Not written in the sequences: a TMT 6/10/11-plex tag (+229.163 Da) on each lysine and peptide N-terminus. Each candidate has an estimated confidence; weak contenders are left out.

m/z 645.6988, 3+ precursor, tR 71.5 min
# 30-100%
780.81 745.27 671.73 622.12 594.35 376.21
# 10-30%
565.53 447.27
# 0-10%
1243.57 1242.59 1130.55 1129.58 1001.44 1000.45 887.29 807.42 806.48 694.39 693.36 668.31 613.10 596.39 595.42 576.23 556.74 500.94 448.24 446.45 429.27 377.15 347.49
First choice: DLEGENIEIVFAK (prob. 99%)
Mods: only the fixed ones | Formula: C82[13C]8H145N17[15N]2O27 | Calculated mass: 1934.0766 Da | Mass error: -1.1 ppm | Intensity explained: 97% | Bonds covered: 6 of 12 | Source protein: Heterogeneous nuclear ribonucleoprotein Q (SYNCRIP, O60506) | Species: Homo sapiens | Precursor neutral mass: 1934.075 Da | Order not shown by the fragments: D1-I7
What each peak is: y(1)+ 376.21 | y(2)+ 447.27 | y(3)+ 594.35 | y(4)+ 693.36 | y(5)+ 806.48 | b(7)+ 1000.45 | b(7)++ 500.94 | b(8)+ 1129.58 | b(8)++ 565.53 | b(9)+ 1242.59 | b(9)++ 622.12 | b(10)++ 671.73 | b(11)++ 745.27 | b(12)++ 780.81 | y(3)-H2O+ 576.23 | y(1)+ M+1 377.15 | y(2)+ M+1 448.24 | y(3)+ M+1 595.42 | y(4)+ M+1 694.39 | b(8)+ M+1 1130.55

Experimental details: The sample is from Homo sapiens. Conditions of this sample: material: nuclear lysate; extract: streptavidin enrichment of biotin-tagged chromatin proteins. Digest: trypsin. The measurements used LTQ Orbitrap as the mass spectrometer and CID for fragmentation. Low-resolution MS/MS; allow 0.5 m/z on fragment masses.